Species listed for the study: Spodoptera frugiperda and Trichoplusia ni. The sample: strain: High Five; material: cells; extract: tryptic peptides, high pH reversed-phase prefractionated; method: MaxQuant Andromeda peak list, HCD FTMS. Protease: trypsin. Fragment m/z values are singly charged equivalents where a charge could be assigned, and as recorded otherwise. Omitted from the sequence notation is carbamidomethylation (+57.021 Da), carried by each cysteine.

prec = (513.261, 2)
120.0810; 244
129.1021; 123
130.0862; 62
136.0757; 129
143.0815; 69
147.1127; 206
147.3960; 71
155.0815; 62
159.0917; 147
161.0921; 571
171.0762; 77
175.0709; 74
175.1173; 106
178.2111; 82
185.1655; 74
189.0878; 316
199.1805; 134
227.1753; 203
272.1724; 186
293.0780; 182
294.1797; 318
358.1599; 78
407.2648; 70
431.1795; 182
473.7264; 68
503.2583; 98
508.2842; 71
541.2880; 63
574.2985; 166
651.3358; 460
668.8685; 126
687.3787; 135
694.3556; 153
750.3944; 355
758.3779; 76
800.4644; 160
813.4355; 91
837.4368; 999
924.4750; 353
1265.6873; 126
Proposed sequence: TSSVDEIFK - confident
PTMs: none; Elemental formula: C45H72N10O17; Theoretical neutral mass: 1024.5077 Da; Explained intensity: 62%; Cleavages seen: 7 of 8; Residues the ladder does not order: D5-E6
Labelled peaks: [(120.0810, "F immonium"), (129.1021, "y1-H2O"), (130.0862, "y1-NH3"), (147.1127, "y1"), (161.0921, "a2"), (171.0762, "b2-H2O"), (175.0709, "internal-SS"), (189.0878, "b2"), (294.1797, "y2"), (358.1599, "internal-DEI"), (407.2648, "y3"), (431.1795, "internal-SVDE"), (651.3358, "y5"), (750.3944, "y6"), (837.4368, "y7"), (924.4750, "y8")]